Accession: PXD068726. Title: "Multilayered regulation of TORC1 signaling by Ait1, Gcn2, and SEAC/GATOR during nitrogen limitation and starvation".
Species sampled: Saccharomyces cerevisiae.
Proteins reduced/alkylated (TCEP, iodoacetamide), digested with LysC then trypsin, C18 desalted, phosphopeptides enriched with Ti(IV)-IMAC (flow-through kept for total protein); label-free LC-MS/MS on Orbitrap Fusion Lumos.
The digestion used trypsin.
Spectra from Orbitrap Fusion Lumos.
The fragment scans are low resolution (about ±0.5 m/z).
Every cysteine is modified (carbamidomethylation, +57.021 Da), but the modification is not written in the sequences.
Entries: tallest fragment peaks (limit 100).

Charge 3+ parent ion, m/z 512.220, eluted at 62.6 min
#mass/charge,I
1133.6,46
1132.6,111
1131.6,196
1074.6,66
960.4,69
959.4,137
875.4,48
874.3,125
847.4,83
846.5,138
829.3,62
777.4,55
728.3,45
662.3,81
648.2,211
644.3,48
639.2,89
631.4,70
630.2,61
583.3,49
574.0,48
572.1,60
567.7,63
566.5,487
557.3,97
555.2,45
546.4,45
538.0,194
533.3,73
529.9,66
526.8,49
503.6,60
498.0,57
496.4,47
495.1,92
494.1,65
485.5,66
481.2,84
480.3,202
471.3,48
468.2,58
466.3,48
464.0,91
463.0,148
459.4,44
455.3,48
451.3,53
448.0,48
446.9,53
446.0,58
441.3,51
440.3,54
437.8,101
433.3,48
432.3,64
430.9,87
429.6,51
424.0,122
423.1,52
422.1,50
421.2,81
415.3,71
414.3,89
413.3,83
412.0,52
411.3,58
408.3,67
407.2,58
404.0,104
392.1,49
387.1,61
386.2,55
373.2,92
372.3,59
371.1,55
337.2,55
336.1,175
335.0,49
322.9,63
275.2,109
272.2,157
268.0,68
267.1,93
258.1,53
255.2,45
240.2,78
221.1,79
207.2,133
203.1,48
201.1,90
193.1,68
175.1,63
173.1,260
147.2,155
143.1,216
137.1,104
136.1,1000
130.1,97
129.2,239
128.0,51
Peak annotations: imm. Y 136.1, b2 143.1, y1 147.2, y4++ 267.1, y2 275.2, y3 404.0, y7-H3PO4++ 424.0, y4 533.3, y9-H3PO4++ 538.0, b10-H2O++ 557.3, b10++ 566.5, y5 662.3, y6 777.4, y7-H3PO4 846.5, y7-H3PO4 iso1 847.4, y8-H3PO4 959.4, y8-H3PO4 iso1 960.4, b10 or y10-H3PO4 1131.6
Suggested sequence: AAYGDIS[Phospho]DEEEKK
Reliability: 99%
PTMs: phosphorylation on S7
Formula: C61H96N15O29P
Calculated monoisotopic mass: 1533.6236 Da
Matched intensity: 35%
Bonds covered: 7 of 12
Organism: Saccharomyces cerevisiae
Neutral mass: 1533.638 Da